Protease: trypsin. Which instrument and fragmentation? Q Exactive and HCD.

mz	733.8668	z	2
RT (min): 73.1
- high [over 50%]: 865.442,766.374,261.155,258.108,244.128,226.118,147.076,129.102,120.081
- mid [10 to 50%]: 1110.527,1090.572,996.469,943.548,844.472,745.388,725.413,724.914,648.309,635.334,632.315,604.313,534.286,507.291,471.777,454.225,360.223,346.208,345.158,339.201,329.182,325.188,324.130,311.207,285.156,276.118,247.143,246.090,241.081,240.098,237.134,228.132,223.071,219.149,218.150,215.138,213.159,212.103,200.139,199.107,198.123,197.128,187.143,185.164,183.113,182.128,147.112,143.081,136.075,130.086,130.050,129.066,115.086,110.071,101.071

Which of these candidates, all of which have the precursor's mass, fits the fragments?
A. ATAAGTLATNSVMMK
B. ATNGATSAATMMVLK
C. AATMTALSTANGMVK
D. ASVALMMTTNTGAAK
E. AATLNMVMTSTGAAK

E

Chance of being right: 99%
Peak labels: y1 = 147.112 | y2 = 218.150 | y4 = 346.208 | y6 = 534.286 | y7 = 635.334 | y8 = 766.374 | y9 = 865.442 | y11 = 1110.527 | b2 = 143.081 | b3 = 244.128 | y1-H2O = 129.102 | y1-NH3 = 130.086 | y2-H2O = 200.139 | y4-NH3 = 329.182 | b3-H2O = 226.118 | b4-H2O = 339.201 | b5-NH3 = 454.225 | a2 = 115.086 | internal NMV = 345.158